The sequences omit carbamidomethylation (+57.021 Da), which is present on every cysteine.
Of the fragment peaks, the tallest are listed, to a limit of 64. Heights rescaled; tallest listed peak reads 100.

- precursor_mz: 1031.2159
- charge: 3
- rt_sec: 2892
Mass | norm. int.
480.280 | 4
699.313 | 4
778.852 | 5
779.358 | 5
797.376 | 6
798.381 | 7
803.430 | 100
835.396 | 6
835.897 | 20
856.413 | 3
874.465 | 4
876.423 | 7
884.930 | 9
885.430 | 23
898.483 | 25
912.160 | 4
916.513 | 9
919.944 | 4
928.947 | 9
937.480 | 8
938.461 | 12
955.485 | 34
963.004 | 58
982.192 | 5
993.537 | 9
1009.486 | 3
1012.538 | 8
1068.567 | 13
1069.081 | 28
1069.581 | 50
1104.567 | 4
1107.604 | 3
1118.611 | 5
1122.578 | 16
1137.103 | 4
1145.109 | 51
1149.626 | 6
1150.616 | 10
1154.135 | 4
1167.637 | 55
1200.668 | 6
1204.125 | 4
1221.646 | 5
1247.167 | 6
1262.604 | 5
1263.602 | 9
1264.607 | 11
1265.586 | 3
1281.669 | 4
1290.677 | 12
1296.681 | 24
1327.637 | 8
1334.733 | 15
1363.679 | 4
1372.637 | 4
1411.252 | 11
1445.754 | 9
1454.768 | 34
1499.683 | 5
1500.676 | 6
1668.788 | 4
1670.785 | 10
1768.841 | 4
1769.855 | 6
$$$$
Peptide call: AAINENTAAVLVEPIQGEAGINIPPEGYLK
Confidence in the match: good, 90%
Modifications: none
Molecular formula: C138H223N35O45
Calculated mass: 3090.6237 Da
Precursor error: +0.7 ppm
Cleavages seen: 10 of 29
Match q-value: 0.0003
From protein: Ornithine aminotransferase 2 (rocD2, P60297)
Residues: 181-210
Neutral mass: 3090.626 Da
Marked peaks: 480.280 [y4], 803.430 [y7], 856.413 [b9], 898.483 [y17^2], 916.513 [y8], 937.480 [b10-18], 938.461 [b10-17], 955.485 [b10], 963.004 [y18^2], 1012.538 [y19^2], 1068.567 [b11], 1069.081 [y20^2], 1069.581 [y20^2 iso1], 1118.611 [y21^2], 1149.626 [b12-18], 1150.616 [b12-17], 1154.135 [y22^2], 1167.637 [b12], 1200.668 [y11], 1296.681 [b13]

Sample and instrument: Derived from Staphylococcus aureus. Live cells labelled with biotinylated probes (2 µM) or DMSO, lysed in RIPA, streptavidin enrichment, on-bead trypsin digestion, C18 cleanup; nanoLC C18 60 min gradient, Orbitrap Exploris 480 DDA Top20; Proteome Discoverer 2.5. Peptides were produced with trypsin as the protease. Fragmented using CID.